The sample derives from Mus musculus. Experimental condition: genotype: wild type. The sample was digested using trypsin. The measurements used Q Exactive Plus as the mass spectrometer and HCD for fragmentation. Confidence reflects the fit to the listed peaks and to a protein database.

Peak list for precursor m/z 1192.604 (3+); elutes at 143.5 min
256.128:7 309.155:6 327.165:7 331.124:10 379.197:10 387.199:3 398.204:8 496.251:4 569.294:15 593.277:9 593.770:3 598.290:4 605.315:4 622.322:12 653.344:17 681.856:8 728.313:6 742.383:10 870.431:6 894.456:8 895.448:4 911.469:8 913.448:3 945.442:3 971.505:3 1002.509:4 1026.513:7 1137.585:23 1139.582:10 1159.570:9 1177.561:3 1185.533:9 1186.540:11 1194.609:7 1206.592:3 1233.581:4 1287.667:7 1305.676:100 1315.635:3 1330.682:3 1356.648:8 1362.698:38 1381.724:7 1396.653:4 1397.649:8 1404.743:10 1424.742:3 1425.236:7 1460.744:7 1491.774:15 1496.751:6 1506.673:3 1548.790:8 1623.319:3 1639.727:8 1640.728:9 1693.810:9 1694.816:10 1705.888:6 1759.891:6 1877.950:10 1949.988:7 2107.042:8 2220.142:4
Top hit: (+57.02)-GDTPASAASTGAAQIISAAGDTLSVPAPAVQHEDTIK [35%]
Marked peaks:
605.315 → y5
742.383 → y6
870.431 → y7
1137.585 → y10
569.294 → y10++
1305.676 → y12
653.344 → y12++
1404.743 → y13
1491.774 → y14
1705.888 → y16
1877.950 → y18
2107.042 → y21
2220.142 → y22
1330.682 → y27++
1424.742 → y29++
1623.319 → y34++
331.124 → b3
728.313 → b8
1356.648 → b15
1287.667 → y12-H2O
256.128 → int PAS
327.165 → int PASA
398.204 → int PASAA
1425.236 → y29++ iso1